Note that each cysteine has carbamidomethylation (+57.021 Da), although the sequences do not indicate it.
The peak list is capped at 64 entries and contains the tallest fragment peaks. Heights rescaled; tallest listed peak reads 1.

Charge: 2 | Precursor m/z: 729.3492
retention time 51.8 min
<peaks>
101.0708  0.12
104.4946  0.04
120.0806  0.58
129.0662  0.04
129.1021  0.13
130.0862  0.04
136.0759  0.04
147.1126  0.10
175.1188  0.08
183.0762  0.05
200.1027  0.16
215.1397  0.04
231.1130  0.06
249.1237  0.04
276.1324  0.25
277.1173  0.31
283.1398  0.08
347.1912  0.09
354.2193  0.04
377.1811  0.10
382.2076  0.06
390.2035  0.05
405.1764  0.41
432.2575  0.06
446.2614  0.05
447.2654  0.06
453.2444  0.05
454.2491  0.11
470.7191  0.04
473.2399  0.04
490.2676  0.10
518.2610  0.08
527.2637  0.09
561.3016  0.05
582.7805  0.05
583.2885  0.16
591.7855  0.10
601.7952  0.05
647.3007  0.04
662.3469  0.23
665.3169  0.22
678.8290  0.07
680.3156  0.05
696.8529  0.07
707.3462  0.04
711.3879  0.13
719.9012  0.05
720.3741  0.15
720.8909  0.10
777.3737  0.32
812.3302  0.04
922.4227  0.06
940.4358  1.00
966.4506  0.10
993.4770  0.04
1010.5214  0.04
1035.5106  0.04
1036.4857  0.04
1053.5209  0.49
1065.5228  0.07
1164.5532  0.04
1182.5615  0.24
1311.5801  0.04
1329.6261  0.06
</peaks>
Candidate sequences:
- GAFEIYDTEREK (near certain, 99%)
Modifications: none
Chemical formula: C64H96N16O23
Theoretical neutral mass: 1456.6834 Da
Cleavages seen: 10 of 11
Observed mass: 1456.684 Da
Assignments:
* 147.1126 = y1
* 432.2575 = y3
* 561.3016 = y4
* 662.3469 = y5
* 777.3737 = y6
* 940.4358 = y7
* 470.7191 = y7++
* 1053.5209 = y8
* 527.2637 = y8++
* 1329.6261 = y10
* 665.3169 = y10++
* 129.0662 = b2
* 276.1324 = b3
* 405.1764 = b4
* 518.2610 = b5
* 1182.5615 = b10
* 591.7855 = b10++
* 1311.5801 = b11
* 129.1021 = y1-H2O
* 130.0862 = y1-NH3
* 922.4227 = y7-H2O
* 1035.5106 = y8-H2O
* 1036.4857 = y8-NH3
* 1164.5532 = b10-H2O
* 582.7805 = b10-H2O++
* 647.3007 = b11-H2O++
* 101.0708 = a2
* 377.1811 = a4
* 490.2676 = a5
* 249.1237 = int(FE-CO)
* 277.1173 = int(FE)
* 390.2035 = int(FEI)
* 120.0806 = F immonium
* 136.0759 = Y immonium

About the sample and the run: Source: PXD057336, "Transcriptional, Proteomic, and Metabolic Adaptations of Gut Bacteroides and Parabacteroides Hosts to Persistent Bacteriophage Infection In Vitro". Digestion: trypsin. Fragmentation by HCD; spectra measured on Orbitrap Exploris 480.